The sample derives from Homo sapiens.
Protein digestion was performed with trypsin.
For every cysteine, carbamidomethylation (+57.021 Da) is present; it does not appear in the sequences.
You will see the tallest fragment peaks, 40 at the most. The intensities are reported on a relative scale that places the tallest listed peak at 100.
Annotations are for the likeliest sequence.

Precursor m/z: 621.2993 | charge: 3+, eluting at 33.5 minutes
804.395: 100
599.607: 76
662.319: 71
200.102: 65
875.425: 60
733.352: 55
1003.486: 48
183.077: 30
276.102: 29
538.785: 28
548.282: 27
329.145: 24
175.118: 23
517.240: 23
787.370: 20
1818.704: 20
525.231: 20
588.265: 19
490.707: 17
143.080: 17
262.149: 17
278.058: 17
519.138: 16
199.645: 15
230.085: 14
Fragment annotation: 143.080 (int AA), 175.118 (y1), 183.077 (b2-NH3), 200.102 (b2), 262.149 (y2), 276.102 (int M[Oxidation]Q), 329.145 (b3), 525.231 (b6-NH3), 548.282 (y5), 662.319 (y6), 733.352 (y7), 787.370 (y8-NH3), 804.395 (y8), 875.425 (y9), 1003.486 (y10)
Candidates, best first:
1. AQEAAAAVM[Oxidation]QAAANSAQSR [99%]
Share of listed intensity explained: 71%; Backbone bonds with an ion: 10 of 18; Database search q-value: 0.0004; Protein: AT-rich interactive domain-containing protein 1B (ARID1B, Q8NFD5); Position in protein: 1012-1030; Taxon: Homo sapiens